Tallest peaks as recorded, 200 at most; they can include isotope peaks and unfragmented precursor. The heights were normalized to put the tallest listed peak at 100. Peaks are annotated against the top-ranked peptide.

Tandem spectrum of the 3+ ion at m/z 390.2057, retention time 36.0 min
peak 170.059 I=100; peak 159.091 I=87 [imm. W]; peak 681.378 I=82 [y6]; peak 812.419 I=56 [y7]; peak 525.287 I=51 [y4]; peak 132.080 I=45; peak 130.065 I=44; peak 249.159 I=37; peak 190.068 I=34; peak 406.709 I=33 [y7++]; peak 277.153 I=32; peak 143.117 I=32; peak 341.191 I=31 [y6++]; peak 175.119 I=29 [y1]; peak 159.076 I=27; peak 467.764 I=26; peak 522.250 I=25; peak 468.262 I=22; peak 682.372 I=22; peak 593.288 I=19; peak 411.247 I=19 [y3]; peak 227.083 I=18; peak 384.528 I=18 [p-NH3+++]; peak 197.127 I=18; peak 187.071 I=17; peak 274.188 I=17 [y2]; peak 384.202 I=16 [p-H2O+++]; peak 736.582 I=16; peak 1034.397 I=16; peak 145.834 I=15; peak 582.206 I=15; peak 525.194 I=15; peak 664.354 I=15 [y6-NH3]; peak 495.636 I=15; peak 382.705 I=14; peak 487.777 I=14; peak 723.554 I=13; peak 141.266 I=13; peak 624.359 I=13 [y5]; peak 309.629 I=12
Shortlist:
1. WGLMGVNHVR	99%
Chemical formula: C52H81N17O12S
Precursor mass error: -1.6 ppm
Bonds covered: 7 of 9
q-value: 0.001
Organism: Caenorhabditis elegans
Stretches of unproven order: W1-L3

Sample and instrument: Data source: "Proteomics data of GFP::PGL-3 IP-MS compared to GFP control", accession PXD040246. The specimen is from Caenorhabditis elegans. Enzymatic digestion was performed using trypsin. Spectra were recorded on Orbitrap Exploris 480 using HCD fragmentation.